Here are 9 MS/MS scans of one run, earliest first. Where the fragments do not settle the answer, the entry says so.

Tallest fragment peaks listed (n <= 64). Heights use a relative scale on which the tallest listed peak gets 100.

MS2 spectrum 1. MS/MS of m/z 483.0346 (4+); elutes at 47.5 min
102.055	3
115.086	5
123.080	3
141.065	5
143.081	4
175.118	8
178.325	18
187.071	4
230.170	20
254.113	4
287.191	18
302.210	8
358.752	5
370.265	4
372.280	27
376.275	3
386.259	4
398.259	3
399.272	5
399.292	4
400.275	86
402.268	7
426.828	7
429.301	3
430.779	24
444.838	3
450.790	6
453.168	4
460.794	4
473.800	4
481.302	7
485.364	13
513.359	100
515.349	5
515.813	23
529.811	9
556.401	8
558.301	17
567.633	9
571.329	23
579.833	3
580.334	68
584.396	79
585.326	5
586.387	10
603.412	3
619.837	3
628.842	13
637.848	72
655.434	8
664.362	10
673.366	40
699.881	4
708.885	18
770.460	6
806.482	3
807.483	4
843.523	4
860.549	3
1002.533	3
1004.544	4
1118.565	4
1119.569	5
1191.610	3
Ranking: {"(tmt)-GILAADES(-h2o)TGSIAK(tmt)R": "85%"}
Modified residues: a TMT 6/10/11-plex tag on the N-terminus, dehydration on S8 and a TMT 6/10/11-plex tag on K14 | Chemical formula: C78[13C]8H147N21[15N]2O26 | Mass error: -0.2 ppm | Intensity explained: 83% | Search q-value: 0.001
Fragment annotation:
102.055	3	Imm-E
115.086	5	internal AA-CO
123.080	3	?
141.065	5	?
143.081	4	internal AA
175.118	8	y1
178.325	18	?
187.071	4	internal AD
230.170	20	cleaved tag
254.113	4	?
287.191	18	b1
302.210	8	y3++
358.752	5	y4++
370.265	4	?
372.280	27	a2
376.275	3	?
386.259	4	?
398.259	3	?
399.272	5	?
399.292	4	?
400.275	86	b2
402.268	7	y5++
426.828	7	?
429.301	3	internal AK(tmt)
430.779	24	y6++
444.838	3	?
450.790	6	?
453.168	4	?
460.794	4	?
473.800	4	?
481.302	7	y7++
485.364	13	a3
513.359	100	b3
515.349	5	y2-NH3
515.813	23	y8++
529.811	9	?
556.401	8	a4
558.301	17	?
567.633	9	?
571.329	23	y9-H2O++
579.833	3	?
580.334	68	y9++
584.396	79	b4
585.326	5	?
586.387	10	y3-NH3
603.412	3	y3
619.837	3	?
628.842	13	y10-H2O++
637.848	72	y10++
655.434	8	b5
664.362	10	y11-H2O++
673.366	40	y11++
699.881	4	y12-H2O++
708.885	18	y12++
770.460	6	b6
806.482	3	?
807.483	4	?
843.523	4	y6-NH3
860.549	3	y6
1002.533	3	?
1004.544	4	?
1118.565	4	?
1119.569	5	?
1191.610	3	?

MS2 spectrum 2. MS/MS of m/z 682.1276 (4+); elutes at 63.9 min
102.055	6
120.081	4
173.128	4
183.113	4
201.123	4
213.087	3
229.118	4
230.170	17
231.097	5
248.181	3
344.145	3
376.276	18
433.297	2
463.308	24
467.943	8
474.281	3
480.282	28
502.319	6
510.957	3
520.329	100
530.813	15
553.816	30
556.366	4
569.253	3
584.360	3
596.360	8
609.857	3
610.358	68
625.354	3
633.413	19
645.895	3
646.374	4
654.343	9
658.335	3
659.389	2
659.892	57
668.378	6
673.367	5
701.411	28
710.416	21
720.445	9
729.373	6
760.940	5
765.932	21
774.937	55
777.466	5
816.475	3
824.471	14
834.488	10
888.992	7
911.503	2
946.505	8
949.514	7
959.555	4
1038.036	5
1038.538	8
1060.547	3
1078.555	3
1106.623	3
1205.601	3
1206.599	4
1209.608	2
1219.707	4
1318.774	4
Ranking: {"(tmt)-EK(tmt)GADFLVTEVEN(deam)GGSLGSK(tmt)": "95%"}
Modified residues: a TMT 6/10/11-plex tag on the N-terminus, a TMT 6/10/11-plex tag on K2, deamidation on N13 and a TMT 6/10/11-plex tag on K20 | Chemical formula: C111[13C]12H200N25[15N]3O40 | Mass error: +0.8 ppm | Intensity explained: 85% | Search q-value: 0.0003
Fragment annotation:
102.055	6	Imm-E
120.081	4	Imm-F
173.128	4	internal VT-CO
183.113	4	internal VT-H2O
201.123	4	internal VT
213.087	3	internal TE-H2O
229.118	4	internal EV
230.170	17	cleaved tag
231.097	5	internal TE
248.181	3	?
344.145	3	internal VEN(deam)
376.276	18	y1
433.297	2	?
463.308	24	y2
467.943	8	?
474.281	3	?
480.282	28	b5++
502.319	6	y3-H2O
510.957	3	?
520.329	100	y3
530.813	15	?
553.816	30	b6++
556.366	4	?
569.253	3	?
584.360	3	?
596.360	8	?
609.857	3	?
610.358	68	b7++
625.354	3	?
633.413	19	y4
645.895	3	?
646.374	4	?
654.343	9	?
658.335	3	?
659.389	2	?
659.892	57	b8++
668.378	6	?
673.367	5	?
701.411	28	b9-H2O++
710.416	21	b9++
720.445	9	y5
729.373	6	?
760.940	5	?
765.932	21	b10-H2O++
774.937	55	b10++
777.466	5	y6
816.475	3	y7-H2O
824.471	14	b11++
834.488	10	y7
888.992	7	b12++
911.503	2	?
946.505	8	b13++
949.514	7	y8
959.555	4	b5
1038.036	5	b16-H2O++
1038.538	8	b16-NH3++
1060.547	3	y9-H2O
1078.555	3	y9
1106.623	3	b6
1205.601	3	?
1206.599	4	?
1209.608	2	?
1219.707	4	b7
1318.774	4	b8

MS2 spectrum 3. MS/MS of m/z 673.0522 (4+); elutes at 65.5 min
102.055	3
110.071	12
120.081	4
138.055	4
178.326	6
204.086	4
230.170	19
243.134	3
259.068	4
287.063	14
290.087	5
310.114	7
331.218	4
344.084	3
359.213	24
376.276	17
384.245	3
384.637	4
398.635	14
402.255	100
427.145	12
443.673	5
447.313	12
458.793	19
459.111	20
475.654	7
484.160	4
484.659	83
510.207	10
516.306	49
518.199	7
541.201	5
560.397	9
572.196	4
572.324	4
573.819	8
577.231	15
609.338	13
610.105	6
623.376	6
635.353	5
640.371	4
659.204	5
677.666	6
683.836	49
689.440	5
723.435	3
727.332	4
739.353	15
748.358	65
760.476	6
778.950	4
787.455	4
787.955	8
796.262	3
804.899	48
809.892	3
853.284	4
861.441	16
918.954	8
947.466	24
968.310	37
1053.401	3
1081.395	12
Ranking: {"(tmt)-EC(triox)C(mmts)HGDLLEC(mmts)ADDRAELAK(tmt)": "90%"}
Modified residues: a TMT 6/10/11-plex tag on the N-terminus, trioxidation on C2, methylthio (MMTS) blocking on C3, methylthio (MMTS) blocking on C10 and a TMT 6/10/11-plex tag on K19 | Chemical formula: C101[13C]8H179N27[15N]2O39S5 | Mass error: +2.6 ppm | Intensity explained: 76% | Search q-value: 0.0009
Fragment annotation:
102.055	3	Imm-E
110.071	12	Imm-H
120.081	4	?
138.055	4	?
178.326	6	?
204.086	4	?
230.170	19	cleaved tag
243.134	3	internal LE
259.068	4	internal C(mmts)H-CO
287.063	14	internal C(mmts)H
290.087	5	?
310.114	7	internal HGD
331.218	4	a1
344.084	3	internal C(mmts)HG
359.213	24	b1
376.276	17	y1
384.245	3	?
384.637	4	?
398.635	14	b4++
402.255	100	?
427.145	12	b5++
443.673	5	?
447.313	12	y2
458.793	19	y6++
459.111	20	internal C(mmts)HGD
475.654	7	b6-H2O++
484.160	4	?
484.659	83	b6++
510.207	10	b2
516.306	49	y7++
518.199	7	?
541.201	5	b7++
560.397	9	y3
572.196	4	?
572.324	4	?
573.819	8	y8++
577.231	15	?
609.338	13	y9++
610.105	6	?
623.376	6	?
635.353	5	?
640.371	4	?
659.204	5	b3
677.666	6	y16+++
683.836	49	y10++
689.440	5	y4
723.435	3	?
727.332	4	y17+++
739.353	15	y11-H2O++
748.358	65	y11++
760.476	6	y5
778.950	4	?
787.455	4	?
787.955	8	?
796.262	3	b4
804.899	48	y12++
809.892	3	?
853.284	4	b5
861.441	16	y13++
918.954	8	y14++
947.466	24	y15++
968.310	37	b6
1053.401	3	a7
1081.395	12	b7

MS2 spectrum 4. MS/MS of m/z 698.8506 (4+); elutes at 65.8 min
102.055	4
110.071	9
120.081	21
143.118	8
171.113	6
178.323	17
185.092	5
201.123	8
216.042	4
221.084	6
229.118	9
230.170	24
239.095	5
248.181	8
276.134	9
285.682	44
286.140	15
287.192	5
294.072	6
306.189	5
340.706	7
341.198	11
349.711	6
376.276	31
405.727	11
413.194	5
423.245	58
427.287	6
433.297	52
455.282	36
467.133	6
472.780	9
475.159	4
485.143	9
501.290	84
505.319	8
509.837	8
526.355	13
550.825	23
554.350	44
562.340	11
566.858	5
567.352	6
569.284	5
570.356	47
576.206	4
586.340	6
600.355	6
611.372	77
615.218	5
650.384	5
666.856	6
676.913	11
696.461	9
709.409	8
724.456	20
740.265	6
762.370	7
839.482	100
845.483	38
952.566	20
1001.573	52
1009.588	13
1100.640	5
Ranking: {"(tmt)-GPAVGIDLGTTYS(ph)C(mmts)VGVFQHGK(tmt) isolated at M+2": "35%", "(tmt)-GPAVGIDLGTTY(ph)SC(mmts)VGVFQHGK(tmt) isolated at M+2": "30%", "(tmt)-GPAVGIDLGTT(ph)YSC(mmts)VGVFQHGK(tmt) isolated at M+2": "25%", "(tmt)-GPAVGIDLGT(ph)TYSC(mmts)VGVFQHGK(tmt) isolated at M+2": "10%"}
Fragment annotation under the best match:
102.055	4	?
110.071	9	Imm-H
120.081	21	Imm-F
143.118	8	internal AV-CO
171.113	6	internal AV
178.323	17	?
185.092	5	?
201.123	8	internal ID-CO
216.042	4	?
221.084	6	?
229.118	9	internal ID
230.170	24	cleaved tag
239.095	5	?
248.181	8	?
276.134	9	internal FQ
285.682	44	y3++
286.140	15	internal GID
287.192	5	b1
294.072	6	?
306.189	5	?
340.706	7	?
341.198	11	y4-NH3++
349.711	6	y4++
376.276	31	y1
405.727	11	?
413.194	5	internal FQH
423.245	58	y5++
427.287	6	a3
433.297	52	y2
455.282	36	b3
467.133	6	?
472.780	9	y6++
475.159	4	?
485.143	9	?
501.290	84	y7++
505.319	8	?
509.837	8	?
526.355	13	a4
550.825	23	y8++
554.350	44	b4
562.340	11	?
566.858	5	?
567.352	6	?
569.284	5	?
570.356	47	y3
576.206	4	?
586.340	6	?
600.355	6	?
611.372	77	b5
615.218	5	?
650.384	5	?
666.856	6	?
676.913	11	?
696.461	9	a6
709.409	8	?
724.456	20	b6
740.265	6	?
762.370	7	?
839.482	100	b7
845.483	38	y5
952.566	20	b8
1001.573	52	y7
1009.588	13	b9
1100.640	5	y8

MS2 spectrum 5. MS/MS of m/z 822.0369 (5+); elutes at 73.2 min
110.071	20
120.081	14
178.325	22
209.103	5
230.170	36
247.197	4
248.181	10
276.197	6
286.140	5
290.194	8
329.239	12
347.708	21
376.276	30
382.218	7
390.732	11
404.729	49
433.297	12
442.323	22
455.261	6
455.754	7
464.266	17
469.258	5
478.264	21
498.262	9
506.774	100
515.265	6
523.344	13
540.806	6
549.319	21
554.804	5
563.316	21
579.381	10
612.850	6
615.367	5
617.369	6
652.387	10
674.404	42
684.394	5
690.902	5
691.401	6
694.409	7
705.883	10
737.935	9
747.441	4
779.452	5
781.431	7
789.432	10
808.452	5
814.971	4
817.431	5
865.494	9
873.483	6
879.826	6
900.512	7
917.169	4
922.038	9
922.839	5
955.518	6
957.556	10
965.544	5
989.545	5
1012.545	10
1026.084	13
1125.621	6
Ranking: {"(tmt)-VIHDNFGIVEGLMTTVHAITAT(ph)QK(tmt)TVDGPSGK(tmt) isolated at M+2": "90%", "(tmt)-VIHDNFGIVEGLMTTVHAIT(ph)ATQK(tmt)TVDGPSGK(tmt) isolated at M+2": "5%"}
Modified residues: a TMT 6/10/11-plex tag on the N-terminus, phosphorylation on T22, a TMT 6/10/11-plex tag on K24 and a TMT 6/10/11-plex tag on K32 | Chemical formula: C170[13C]12H299N43[15N]3O56PS | Intensity explained: 72%
Fragment annotation under the best match:
110.071	20	Imm-H
120.081	14	Imm-F
178.325	22	?
209.103	5	internal HA
230.170	36	cleaved tag
247.197	4	?
248.181	10	?
276.197	6	?
286.140	5	internal VEG
290.194	8	b3++
329.239	12	b1
347.708	21	b4++
376.276	30	y1
382.218	7	?
390.732	11	?
404.729	49	b5++
433.297	12	y2
442.323	22	b2
455.261	6	?
455.754	7	?
464.266	17	?
469.258	5	b6-H2O++
478.264	21	b6++
498.262	9	b7-NH3++
506.774	100	b7++
515.265	6	?
523.344	13	?
540.806	6	?
549.319	21	?
554.804	5	b8-NH3++
563.316	21	b8++
579.381	10	b3
612.850	6	b9++
615.367	5	?
617.369	6	?
652.387	10	?
674.404	42	y5
684.394	5	?
690.902	5	?
691.401	6	?
694.409	7	b4
705.883	10	b11++
737.935	9	y10++
747.441	4	?
779.452	5	y11-H3PO4++
781.431	7	?
789.432	10	y6
808.452	5	b5
814.971	4	y12-H3PO4++
817.431	5	?
865.494	9	y13-H3PO4++
873.483	6	?
879.826	6	?
900.512	7	?
917.169	4	?
922.038	9	y14-H3PO4++
922.839	5	?
955.518	6	b6
957.556	10	y15-H3PO4++
965.544	5	?
989.545	5	y8
1012.545	10	b7
1026.084	13	y16-H3PO4++
1125.621	6	b8

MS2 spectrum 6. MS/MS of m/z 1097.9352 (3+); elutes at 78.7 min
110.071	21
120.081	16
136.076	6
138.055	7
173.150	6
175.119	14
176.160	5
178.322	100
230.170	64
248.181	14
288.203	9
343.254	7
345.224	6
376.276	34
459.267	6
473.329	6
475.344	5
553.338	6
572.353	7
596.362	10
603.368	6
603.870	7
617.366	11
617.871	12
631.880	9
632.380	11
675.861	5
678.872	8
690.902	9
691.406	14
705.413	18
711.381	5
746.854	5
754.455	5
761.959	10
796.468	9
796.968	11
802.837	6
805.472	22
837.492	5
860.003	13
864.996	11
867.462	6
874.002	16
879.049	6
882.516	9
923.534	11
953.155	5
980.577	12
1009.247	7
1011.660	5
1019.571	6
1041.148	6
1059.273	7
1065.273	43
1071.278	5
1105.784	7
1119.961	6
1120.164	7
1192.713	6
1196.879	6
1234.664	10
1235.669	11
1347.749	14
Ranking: {"(tmt)-ITK(tmt)FENAFLSHVISQHQS(ph)LLGNIR isolated at M+1": "99%"}
Modified residues: a TMT 6/10/11-plex tag on the N-terminus, a TMT 6/10/11-plex tag on K3 and phosphorylation on S18 | Chemical formula: C140[13C]8H239N38[15N]2O42P | Intensity explained: 44%
Fragment annotation:
110.071	21	Imm-H
120.081	16	Imm-F
136.076	6	?
138.055	7	?
173.150	6	?
175.119	14	y1
176.160	5	?
178.322	100	?
230.170	64	cleaved tag
248.181	14	?
288.203	9	y2
343.254	7	b1
345.224	6	?
376.276	34	?
459.267	6	y4
473.329	6	?
475.344	5	?
553.338	6	?
572.353	7	y5
596.362	10	b6++
603.368	6	?
603.870	7	?
617.366	11	?
617.871	12	?
631.880	9	b7++
632.380	11	b7++ isotope
675.861	5	?
678.872	8	?
690.902	9	?
691.406	14	?
705.413	18	b8++
711.381	5	?
746.854	5	?
754.455	5	y7-H3PO4
761.959	10	b9++
796.468	9	b10-H2O++
796.968	11	b10-H2O++ isotope
802.837	6	?
805.472	22	b10++
837.492	5	?
860.003	13	?
864.996	11	b11-H2O++
867.462	6	?
874.002	16	b11++
879.049	6	?
882.516	9	y8-H3PO4
923.534	11	b12++
953.155	5	?
980.577	12	?
1009.247	7	?
1011.660	5	?
1019.571	6	y9-H3PO4
1041.148	6	?
1059.273	7	?
1065.273	43	?
1071.278	5	?
1105.784	7	?
1119.961	6	?
1120.164	7	?
1192.713	6	?
1196.879	6	?
1234.664	10	y11-H3PO4
1235.669	11	y11-H3PO4 isotope
1347.749	14	y12-H3PO4

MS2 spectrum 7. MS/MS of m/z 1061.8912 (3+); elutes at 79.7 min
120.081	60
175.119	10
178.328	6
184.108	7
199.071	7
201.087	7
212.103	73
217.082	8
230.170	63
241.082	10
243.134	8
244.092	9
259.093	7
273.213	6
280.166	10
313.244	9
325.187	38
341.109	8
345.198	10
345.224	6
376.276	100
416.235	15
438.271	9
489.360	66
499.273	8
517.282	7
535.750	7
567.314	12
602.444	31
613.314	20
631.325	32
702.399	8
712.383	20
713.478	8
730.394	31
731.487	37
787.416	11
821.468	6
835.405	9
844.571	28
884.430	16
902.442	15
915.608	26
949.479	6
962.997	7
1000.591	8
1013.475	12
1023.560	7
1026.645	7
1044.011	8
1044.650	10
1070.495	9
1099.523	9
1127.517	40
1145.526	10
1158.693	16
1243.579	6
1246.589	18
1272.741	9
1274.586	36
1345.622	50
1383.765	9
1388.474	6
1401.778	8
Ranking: no reliable match

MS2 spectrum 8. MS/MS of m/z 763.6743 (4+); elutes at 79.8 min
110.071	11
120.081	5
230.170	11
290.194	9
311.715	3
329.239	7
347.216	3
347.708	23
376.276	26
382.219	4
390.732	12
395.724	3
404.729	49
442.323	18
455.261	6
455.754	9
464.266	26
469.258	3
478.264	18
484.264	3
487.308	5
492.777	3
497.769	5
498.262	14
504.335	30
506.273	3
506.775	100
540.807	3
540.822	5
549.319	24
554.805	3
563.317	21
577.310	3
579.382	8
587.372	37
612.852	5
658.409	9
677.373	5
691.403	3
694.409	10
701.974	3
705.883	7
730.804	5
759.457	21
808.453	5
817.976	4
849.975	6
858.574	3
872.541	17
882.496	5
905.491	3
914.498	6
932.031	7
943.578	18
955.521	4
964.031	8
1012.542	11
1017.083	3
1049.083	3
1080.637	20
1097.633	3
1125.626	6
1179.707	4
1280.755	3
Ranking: {"(tmt)-VIHDNFGIVEGLM(ox)TTVHAITAT(-h2o)QK(tmt)": "90%"}
Modified residues: a TMT 6/10/11-plex tag on the N-terminus, oxidation on M13, dehydration on T22 and a TMT 6/10/11-plex tag on K24 | Chemical formula: C131[13C]8H225N33[15N]2O39S | Mass error: +1.7 ppm | Intensity explained: 84% | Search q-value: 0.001
Fragment annotation:
110.071	11	Imm-H
120.081	5	Imm-F
230.170	11	cleaved tag
290.194	9	b3++
311.715	3	?
329.239	7	b1
347.216	3	?
347.708	23	b4++
376.276	26	y1
382.219	4	?
390.732	12	?
395.724	3	b5-H2O++
404.729	49	b5++
442.323	18	b2
455.261	6	?
455.754	9	?
464.266	26	?
469.258	3	b6-H2O++
478.264	18	b6++
484.264	3	?
487.308	5	y2-NH3
492.777	3	?
497.769	5	b7-H2O++
498.262	14	b7-NH3++
504.335	30	y2
506.273	3	?
506.775	100	b7++
540.807	3	?
540.822	5	y8++
549.319	24	?
554.805	3	b8-NH3++
563.317	21	b8++
577.310	3	?
579.382	8	b3
587.372	37	y3
612.852	5	b9++
658.409	9	y4
677.373	5	b10++
691.403	3	y11++
694.409	10	b4
701.974	3	?
705.883	7	b11++
730.804	5	?
759.457	21	y5
808.453	5	b5
817.976	4	y14-CH4SO++
849.975	6	y14++
858.574	3	?
872.541	17	y6
882.496	5	y15-CH4SO++
905.491	3	y15-H2O++
914.498	6	y15++
932.031	7	y16-CH4SO++
943.578	18	y7
955.521	4	b6
964.031	8	y16++
1012.542	11	b7
1017.083	3	y18-CH4SO++
1049.083	3	y18++
1080.637	20	y8
1097.633	3	a8
1125.626	6	b8
1179.707	4	y9
1280.755	3	y10

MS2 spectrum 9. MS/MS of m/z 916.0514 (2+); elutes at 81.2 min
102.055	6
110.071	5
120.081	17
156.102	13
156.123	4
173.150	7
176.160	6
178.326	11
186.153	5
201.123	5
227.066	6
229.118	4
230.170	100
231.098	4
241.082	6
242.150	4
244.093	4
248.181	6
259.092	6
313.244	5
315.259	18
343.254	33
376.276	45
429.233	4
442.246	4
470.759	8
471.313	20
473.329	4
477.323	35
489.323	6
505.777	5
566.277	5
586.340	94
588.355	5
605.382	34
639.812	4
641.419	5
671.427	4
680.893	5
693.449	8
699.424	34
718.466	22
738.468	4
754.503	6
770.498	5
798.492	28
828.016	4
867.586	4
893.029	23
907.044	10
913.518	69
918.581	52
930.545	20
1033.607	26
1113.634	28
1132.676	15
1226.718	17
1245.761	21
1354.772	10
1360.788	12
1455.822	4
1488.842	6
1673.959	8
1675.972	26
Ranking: {"(tmt)-LQDLVDK(lac)LQTK(tmt)": "75%"}
Fragment annotation:
102.055	6	?
110.071	5	?
120.081	17	?
156.102	13	?
156.123	4	?
173.150	7	?
176.160	6	?
178.326	11	?
186.153	5	?
201.123	5	internal DL-CO
227.066	6	?
229.118	4	internal DL
230.170	100	cleaved tag
231.098	4	?
241.082	6	?
242.150	4	internal LQ
244.093	4	internal QD
248.181	6	?
259.092	6	?
313.244	5	?
315.259	18	a1
343.254	33	b1
376.276	45	y1
429.233	4	internal DK(lac)L
442.246	4	?
470.759	8	?
471.313	20	b2
473.329	4	?
477.323	35	y2
489.323	6	?
505.777	5	?
566.277	5	?
586.340	94	b3
588.355	5	y3-NH3
605.382	34	y3
639.812	4	?
641.419	5	?
671.427	4	a4
680.893	5	y9++
693.449	8	?
699.424	34	b4
718.466	22	y4
738.468	4	?
754.503	6	?
770.498	5	a5
798.492	28	b5
828.016	4	?
867.586	4	?
893.029	23	?
907.044	10	precursor-H2O++
913.518	69	b6
918.581	52	y5
930.545	20	?
1033.607	26	y6
1113.634	28	b7
1132.676	15	y7
1226.718	17	b8
1245.761	21	y8
1354.772	10	b9
1360.788	12	y9
1455.822	4	b10
1488.842	6	y10
1673.959	8	?
1675.972	26	?

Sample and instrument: Source species: Mus musculus. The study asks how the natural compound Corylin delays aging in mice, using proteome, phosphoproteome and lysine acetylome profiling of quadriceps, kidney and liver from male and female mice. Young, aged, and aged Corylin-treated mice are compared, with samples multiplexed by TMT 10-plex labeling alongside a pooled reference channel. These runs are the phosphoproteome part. The proteins had been digested by trypsin. The instrument in this experiment was Orbitrap Fusion Lumos.